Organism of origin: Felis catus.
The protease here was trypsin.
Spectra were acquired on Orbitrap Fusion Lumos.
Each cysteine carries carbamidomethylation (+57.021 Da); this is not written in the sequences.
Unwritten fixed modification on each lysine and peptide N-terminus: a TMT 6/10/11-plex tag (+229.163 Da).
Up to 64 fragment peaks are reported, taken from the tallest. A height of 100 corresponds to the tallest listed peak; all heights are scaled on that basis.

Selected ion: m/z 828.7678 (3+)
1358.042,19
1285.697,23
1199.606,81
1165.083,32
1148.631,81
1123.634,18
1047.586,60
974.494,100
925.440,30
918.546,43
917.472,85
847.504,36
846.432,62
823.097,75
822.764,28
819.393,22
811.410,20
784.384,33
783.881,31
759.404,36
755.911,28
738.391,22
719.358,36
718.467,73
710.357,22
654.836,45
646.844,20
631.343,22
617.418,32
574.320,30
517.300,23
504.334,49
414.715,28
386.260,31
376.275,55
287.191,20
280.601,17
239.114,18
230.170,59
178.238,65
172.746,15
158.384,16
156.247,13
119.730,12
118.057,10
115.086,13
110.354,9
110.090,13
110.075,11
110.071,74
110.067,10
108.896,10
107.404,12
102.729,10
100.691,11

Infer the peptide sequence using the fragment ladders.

The neutral mass is 2483.282 Da for the 3+ precursor at m/z 828.7678.

y ions: C-terminus first, starting mass water plus a proton (19.018):
y1 376.275: +357.257 = K(+229.16)
y2 504.334: +128.059 = Q
y3 617.418: +113.084 = L/I
y4 718.467: +101.049 = T
y5 847.504: +129.037 = E
y6 918.546: +71.042 = A
y7 1047.586: +129.040 = E
y8 1148.631: +101.045 = T
y9 1285.697: +137.066 = H
Delta mass, final y ion to intact peptide (MH+): 1198.59 = residues left unassigned

Stepping through the b ions from the N-terminus, beginning from a proton (1.007):
b1 287.191: +286.184 = G with the terminal +229.16
b2 386.260: +99.069 = V
b3 517.300: +131.040 = M
b4 574.320: +57.020 = G
b5 631.343: +57.023 = G
b6 759.404: +128.061 = Q
b7 846.432: +87.028 = S
b8 917.472: +71.040 = A
b9 974.494: +57.022 = G
b11 1199.606: +225.112 = possibly P + Q (order not shown)

Together the steps give GVMGGQSAG(225.112 Da)HTEAETLQK, with each open stretch written as its mass. L = Leu or Ile.

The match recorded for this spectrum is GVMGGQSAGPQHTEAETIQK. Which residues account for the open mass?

225.112 = PQ (calculated 225.111)
Whole peptide: calculated 2483.284 Da, measured 2483.282.

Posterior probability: 99%
Annotated peaks: 974.49 = b9; 917.47 = b8; 1199.61 = b11; 1148.63 = y8; 823.10 = precursor-NH3(3+); 110.07 = imm H; 718.47 = y4; 846.43 = b7; 1047.59 = y7; 230.17 = tag ion; 376.28 = y1; 504.33 = y2; 918.55 = y6; 719.36 = b13(2+); 847.50 = y5; 759.40 = b6; 784.38 = b14(2+) isotope; 617.42 = y3; 783.88 = b14(2+); 386.26 = b2; 574.32 = b4; 925.44 = b17-H2O(2+); 822.76 = precursor-H2O(3+); 755.91 = y11(2+); 1285.70 = y9; 517.30 = b3; 819.39 = b15(2+); 710.36 = b13-H2O(2+); 631.34 = b5; 287.19 = b1; 239.11 = int(HT)